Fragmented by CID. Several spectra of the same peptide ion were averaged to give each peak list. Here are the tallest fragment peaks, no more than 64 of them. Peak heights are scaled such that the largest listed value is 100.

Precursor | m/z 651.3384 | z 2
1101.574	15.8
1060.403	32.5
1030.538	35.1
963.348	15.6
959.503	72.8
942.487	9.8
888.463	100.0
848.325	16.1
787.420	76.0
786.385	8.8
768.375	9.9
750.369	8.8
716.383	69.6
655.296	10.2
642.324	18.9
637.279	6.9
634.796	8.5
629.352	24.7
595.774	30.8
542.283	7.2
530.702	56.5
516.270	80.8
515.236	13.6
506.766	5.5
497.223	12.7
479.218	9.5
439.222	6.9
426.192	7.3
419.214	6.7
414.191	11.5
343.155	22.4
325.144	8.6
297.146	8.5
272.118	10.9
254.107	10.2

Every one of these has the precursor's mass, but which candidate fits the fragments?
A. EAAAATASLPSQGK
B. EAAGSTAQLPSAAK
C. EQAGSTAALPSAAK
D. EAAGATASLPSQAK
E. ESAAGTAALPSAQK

A = EAAAATASLPSQGK.

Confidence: 0.99
Matched peaks:
888.46  y9
516.27  y5
787.42  y8
959.50  y10
716.38  y7
1030.54  y11
629.35  y6
343.16  b4
642.32  parent-H2O^2+
1101.57  y12
515.24  b6
497.22  b6-H2O
414.19  b5
272.12  b3
254.11  b3-H2O
655.30  b8-H2O
768.38  b9-H2O
942.49  y10-NH3
786.39  b9
325.14  b4-H2O
542.28  y12-H2O^2+
419.21  y4
506.77  y11-H2O^2+